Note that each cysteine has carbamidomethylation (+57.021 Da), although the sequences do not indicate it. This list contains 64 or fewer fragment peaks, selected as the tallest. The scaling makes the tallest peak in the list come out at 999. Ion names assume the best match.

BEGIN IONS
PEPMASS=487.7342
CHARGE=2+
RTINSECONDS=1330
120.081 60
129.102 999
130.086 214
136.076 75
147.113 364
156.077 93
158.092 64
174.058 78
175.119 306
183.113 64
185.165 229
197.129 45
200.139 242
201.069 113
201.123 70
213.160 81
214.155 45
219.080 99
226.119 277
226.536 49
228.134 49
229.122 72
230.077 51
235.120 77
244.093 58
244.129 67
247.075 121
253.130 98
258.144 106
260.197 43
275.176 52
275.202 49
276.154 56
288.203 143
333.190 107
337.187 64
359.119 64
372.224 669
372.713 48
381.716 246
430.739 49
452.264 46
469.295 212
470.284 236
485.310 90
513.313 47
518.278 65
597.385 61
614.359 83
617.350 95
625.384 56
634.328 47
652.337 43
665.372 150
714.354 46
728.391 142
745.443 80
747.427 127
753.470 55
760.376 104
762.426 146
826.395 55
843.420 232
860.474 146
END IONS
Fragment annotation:
147.113 y1
275.176 y2
372.224 y3
485.310 y4
614.359 y5
728.391 y6
843.420 y7
247.075 b2
129.102 y1-18
130.086 y1-17
258.144 y2-17
826.395 y7-17
219.080 a2
359.119 internal-DNE
Peptide matches:
1) MDNELPQK, probability 99%
Modifications: none | Formula: C40H67N11O15S | Bond coverage: 7 of 7 | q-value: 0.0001 | Organism: Fervidobacterium pennivorans | Precursor neutral mass: 973.454 Da
Another precursor seems to contribute: IDKVELEK, charge 2, m/z 487.28; its peaks: y2 276.154, y4 518.278, y5 617.350, y6 745.443, y7 860.474

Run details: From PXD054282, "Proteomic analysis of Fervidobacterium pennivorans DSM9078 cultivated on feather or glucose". Organism: Fervidobacterium pennivorans DSM 9078. Experimental condition: strain: DSM 9078; genome: CP003260. The protease used was trypsin. Instrument of acquisition: Orbitrap Exploris 480.